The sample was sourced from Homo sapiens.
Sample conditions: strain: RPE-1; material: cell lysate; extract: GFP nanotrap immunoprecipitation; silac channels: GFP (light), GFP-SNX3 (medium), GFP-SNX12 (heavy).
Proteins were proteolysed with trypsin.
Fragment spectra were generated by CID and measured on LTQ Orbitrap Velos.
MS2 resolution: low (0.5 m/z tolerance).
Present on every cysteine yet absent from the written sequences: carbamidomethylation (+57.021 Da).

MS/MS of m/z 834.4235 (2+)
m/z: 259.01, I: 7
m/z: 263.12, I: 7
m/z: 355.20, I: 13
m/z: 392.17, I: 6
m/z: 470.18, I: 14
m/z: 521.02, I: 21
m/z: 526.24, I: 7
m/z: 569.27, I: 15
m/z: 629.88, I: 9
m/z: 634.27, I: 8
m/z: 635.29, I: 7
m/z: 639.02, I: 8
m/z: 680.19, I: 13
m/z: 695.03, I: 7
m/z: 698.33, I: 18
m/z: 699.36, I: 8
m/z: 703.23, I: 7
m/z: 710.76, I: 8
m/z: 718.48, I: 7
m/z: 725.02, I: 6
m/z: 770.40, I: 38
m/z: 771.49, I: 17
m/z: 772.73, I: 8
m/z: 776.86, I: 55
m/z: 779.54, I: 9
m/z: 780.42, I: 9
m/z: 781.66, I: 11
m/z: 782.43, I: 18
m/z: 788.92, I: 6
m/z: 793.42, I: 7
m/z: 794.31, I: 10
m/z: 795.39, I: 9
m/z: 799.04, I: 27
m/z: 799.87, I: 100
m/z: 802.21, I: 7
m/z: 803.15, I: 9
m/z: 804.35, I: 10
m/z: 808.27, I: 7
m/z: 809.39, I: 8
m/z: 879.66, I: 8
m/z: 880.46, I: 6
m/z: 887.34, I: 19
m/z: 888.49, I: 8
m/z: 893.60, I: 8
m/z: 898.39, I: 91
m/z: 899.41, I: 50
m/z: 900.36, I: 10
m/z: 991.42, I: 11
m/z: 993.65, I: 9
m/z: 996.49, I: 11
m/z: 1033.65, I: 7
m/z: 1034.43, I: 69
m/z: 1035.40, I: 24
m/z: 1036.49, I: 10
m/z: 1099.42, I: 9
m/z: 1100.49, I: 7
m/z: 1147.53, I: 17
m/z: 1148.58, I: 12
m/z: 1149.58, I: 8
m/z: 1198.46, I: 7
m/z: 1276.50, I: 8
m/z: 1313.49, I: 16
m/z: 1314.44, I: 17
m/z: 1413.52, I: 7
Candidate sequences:
  DFEELK(+8)AEEVDVTK(+8): very high
PTMs: a heavy SILAC label on K6 and a heavy SILAC label on K14
Precursor mass error: +3.1 ppm
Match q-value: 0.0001
Source protein: Microtubule-associated protein 1B (MAP1B, P46821)
Position in protein: 839-852
Species: Homo sapiens
Measured neutral mass: 1666.832 Da
Order taken from the database: A7-E8, V12-K14
Fragment matches:
- 263.12: b2
- 355.20: y3
- 392.17: b3
- 470.18: y4
- 521.02: b4
- 569.27: y5
- 629.88: y11-H2O^2+
- 634.27: b5
- 639.02: y11^2+
- 698.33: y6
- 699.36: y6 iso1
- 703.23: y12^2+
- 770.40: b6
- 771.49: b6 iso1
- 776.86: y13^2+
- 809.39: y7-H2O
- 898.39: y8
- 899.41: y8 iso1
- 1034.43: y9
- 1035.40: y9 iso1
- 1099.42: b9
- 1100.49: b9 iso1
- 1147.53: y10
- 1148.58: y10 iso1
- 1198.46: b10
- 1276.50: y11
- 1313.49: b11